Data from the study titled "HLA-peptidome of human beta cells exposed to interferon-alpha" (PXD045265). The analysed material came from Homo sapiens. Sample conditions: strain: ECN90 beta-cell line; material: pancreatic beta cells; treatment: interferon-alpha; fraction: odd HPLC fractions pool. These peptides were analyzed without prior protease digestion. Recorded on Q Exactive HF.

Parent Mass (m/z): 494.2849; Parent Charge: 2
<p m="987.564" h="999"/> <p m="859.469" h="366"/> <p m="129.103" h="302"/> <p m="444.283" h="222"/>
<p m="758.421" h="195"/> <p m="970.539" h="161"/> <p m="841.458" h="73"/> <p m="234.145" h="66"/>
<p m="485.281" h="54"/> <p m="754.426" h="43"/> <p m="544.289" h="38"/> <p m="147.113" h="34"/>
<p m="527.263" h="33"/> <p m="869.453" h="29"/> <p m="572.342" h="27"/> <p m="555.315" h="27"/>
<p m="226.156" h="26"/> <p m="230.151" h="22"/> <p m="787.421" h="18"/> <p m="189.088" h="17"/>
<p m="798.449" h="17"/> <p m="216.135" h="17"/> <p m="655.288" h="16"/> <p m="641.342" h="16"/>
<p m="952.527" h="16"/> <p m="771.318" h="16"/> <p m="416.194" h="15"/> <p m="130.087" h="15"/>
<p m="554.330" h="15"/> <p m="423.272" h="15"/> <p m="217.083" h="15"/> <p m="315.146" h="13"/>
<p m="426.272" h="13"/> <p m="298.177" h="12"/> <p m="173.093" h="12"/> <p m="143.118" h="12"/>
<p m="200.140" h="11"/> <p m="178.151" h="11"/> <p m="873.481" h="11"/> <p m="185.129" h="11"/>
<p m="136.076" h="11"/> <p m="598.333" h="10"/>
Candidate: KTWQPLSK
Confidence in the match: 0.99
Chemical formula: C46H74N12O12 | Calculated mass: 986.5549 Da | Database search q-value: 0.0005 | Source protein: Centromere protein Q (CENPQ, Q7L2Z9) | Location: 71-78 | Species: Homo sapiens | Measured neutral mass: 986.555 Da
What each peak is: 147.113: y1 +K, 234.145: y2 +S, 444.283: y4 +PL, 572.342: y5 +Q, 758.421: y6 +W, 859.469: y7 +T, 230.151: b2 +KT, 544.289: b4 +WQ, 641.342: b5 +P, 754.426: b6 +L, 841.458: b7 +S, 129.103: y1-H2O, 130.087: y1-NH3, 216.135: y2-H2O, 426.272: y4-H2O, 554.330: y5-H2O, 555.315: y5-NH3, 527.263: b4-NH3, 485.281: precursor-H2O++, 987.564: precursor, 298.177: internal-PLS, 315.146: internal-WQ, 416.194: internal-TWQ